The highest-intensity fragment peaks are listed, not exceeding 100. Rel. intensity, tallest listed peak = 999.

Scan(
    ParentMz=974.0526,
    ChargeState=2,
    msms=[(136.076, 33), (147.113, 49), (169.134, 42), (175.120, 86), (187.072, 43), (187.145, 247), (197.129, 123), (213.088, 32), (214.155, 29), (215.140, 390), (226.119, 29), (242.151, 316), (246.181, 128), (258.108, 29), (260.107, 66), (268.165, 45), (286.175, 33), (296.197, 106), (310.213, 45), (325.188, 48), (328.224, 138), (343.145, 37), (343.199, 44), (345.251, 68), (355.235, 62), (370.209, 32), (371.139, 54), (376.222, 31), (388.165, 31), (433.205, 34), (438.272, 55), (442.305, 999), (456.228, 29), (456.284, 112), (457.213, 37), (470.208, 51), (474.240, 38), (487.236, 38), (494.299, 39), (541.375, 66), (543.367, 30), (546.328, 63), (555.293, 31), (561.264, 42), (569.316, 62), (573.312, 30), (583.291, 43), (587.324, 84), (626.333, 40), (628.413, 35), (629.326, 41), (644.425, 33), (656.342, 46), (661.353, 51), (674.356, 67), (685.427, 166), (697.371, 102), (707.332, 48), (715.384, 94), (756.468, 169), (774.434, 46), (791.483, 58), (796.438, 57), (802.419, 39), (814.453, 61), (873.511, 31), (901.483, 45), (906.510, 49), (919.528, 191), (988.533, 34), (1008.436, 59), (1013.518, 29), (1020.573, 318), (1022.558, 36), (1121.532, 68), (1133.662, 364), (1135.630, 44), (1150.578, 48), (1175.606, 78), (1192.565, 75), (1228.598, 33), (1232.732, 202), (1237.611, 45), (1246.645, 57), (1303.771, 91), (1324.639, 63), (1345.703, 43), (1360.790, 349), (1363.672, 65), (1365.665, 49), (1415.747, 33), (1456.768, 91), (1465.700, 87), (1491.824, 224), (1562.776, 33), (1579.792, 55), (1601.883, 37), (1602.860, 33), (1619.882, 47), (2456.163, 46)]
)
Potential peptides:
- TLLQMGAVLTYAGSVPVVK, firm, 99%
Chemical formula: C89H151N21O25S; Calculated monoisotopic mass: 1946.0911 Da; Mass error: -0.2 ppm; Backbone bonds with an ion: 16 of 18; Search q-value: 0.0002; Protein match: Phospho-2-dehydro-3-deoxyheptonate aldolase (aroH2, A0ABY3Z8L0); Residues: 91-109; Species: Streptomyces rimosus
Interpreted peaks:
imm Y: 136.076
y1: 147.113
a2: 187.145
b2-H2O: 197.129
int. LQ-CO: 214.155
b2: 215.140
int. LQ: 242.151
y2: 246.181
int. QM: 260.107
int. VPV: 296.197
b3-H2O: 310.213
b3: 328.224
y3: 345.251
int. LLQ: 355.235
int. QMGA: 388.165
b4-H2O: 438.272
y4: 442.305
b4: 456.284
y5: 541.375
b5-H2O: 569.316
b5: 587.324
b6-H2O: 626.333
y7: 685.427
b7-H2O: 697.371
b7: 715.384
y8: 756.468
b8-H2O: 796.438
b8: 814.453
y9: 919.528
y10: 1020.573
y11: 1133.662
y12: 1232.732
y13: 1303.771
y14: 1360.790
y15: 1491.824
y16-H2O: 1601.883
b16: 1602.860
y16: 1619.882

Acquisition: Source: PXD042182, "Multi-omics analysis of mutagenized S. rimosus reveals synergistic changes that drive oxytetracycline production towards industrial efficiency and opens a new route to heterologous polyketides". Material from Streptomyces rimosus subsp. rimosus was analysed. The sample: material: cells. Protease for the digest: trypsin. Data acquired on Q Exactive HF. Processing: isotope clusters collapsed and converted to charge 1; other peaks left as measured.